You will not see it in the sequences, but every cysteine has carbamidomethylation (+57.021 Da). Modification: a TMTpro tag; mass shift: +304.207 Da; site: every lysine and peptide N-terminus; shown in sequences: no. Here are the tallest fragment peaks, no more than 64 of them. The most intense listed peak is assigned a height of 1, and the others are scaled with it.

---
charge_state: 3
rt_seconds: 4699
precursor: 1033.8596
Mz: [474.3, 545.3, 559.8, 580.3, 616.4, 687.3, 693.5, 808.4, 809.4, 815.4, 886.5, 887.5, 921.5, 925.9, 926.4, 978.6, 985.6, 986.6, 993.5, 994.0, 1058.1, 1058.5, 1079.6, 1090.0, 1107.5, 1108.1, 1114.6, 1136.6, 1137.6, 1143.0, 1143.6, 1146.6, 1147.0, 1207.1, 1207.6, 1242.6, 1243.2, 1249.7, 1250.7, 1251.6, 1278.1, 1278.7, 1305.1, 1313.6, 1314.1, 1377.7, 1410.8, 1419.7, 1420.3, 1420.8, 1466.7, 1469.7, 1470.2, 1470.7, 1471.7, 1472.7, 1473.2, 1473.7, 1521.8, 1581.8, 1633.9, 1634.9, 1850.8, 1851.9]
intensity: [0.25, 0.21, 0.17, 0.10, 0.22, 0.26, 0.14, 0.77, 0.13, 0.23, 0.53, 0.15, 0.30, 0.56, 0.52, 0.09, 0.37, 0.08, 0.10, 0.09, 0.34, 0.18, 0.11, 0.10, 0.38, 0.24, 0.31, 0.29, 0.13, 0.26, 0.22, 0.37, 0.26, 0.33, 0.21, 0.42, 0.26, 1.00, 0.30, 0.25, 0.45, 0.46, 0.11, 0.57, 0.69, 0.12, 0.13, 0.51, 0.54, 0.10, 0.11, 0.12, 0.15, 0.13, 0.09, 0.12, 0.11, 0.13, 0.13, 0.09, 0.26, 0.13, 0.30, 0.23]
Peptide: QFLDIGTGLPTADNTHEVAQAAAPDSR (firm)
Molecular formula: C127[13C]7H212N36[15N]2O46; Monoisotopic mass: 3098.5593 Da; Error: -0.8 ppm; Intensity explained: 71%; Backbone bonds with an ion: 20 of 26; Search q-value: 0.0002; Species: Streptomyces formicae
Ion assignments: 474.3 y(4) | 545.3 y(5) | 580.3 b(2) | 616.4 y(6) | 687.3 y(7) | 693.5 b(3) | 808.4 b(4) | 809.4 b(4) isotope | 815.4 y(8) | 886.5 y(9) | 887.5 y(9) isotope | 921.5 b(5) | 925.9 y(18)^2 | 978.6 b(6) | 985.6 y(10) | 986.6 y(10) isotope | 993.5 b(16)^2 | 1058.1 b(17)^2 | 1079.6 b(7) | 1090.0 y(22)^2 | 1107.5 b(18)^2 | 1114.6 y(11) | 1136.6 b(8) | 1137.6 b(8) isotope | 1143.0 b(19)^2 | 1146.6 y(23)^2 | 1207.1 b(20)^2 | 1242.6 b(21)^2 | 1249.7 b(9) | 1250.7 b(9) isotope | 1251.6 y(12) | 1278.1 b(22)^2 | 1305.1 b(23)-NH3^2 or b(23)-H2O^2 | 1314.1 b(23)^2 | 1410.8 b(25)-H2O^2 | 1419.7 b(25)^2 | 1466.7 y(14) | 1581.8 y(15) | 1633.9 b(13) | 1634.9 b(13) isotope | 1850.8 y(18) | 1851.9 y(18) isotope

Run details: Organism of origin: Streptomyces formicae. Proteolysis: trypsin. Fragmentation was carried out by CID, with Orbitrap Eclipse as the instrument. Low-resolution MS/MS; allow 0.5 m/z on fragment masses.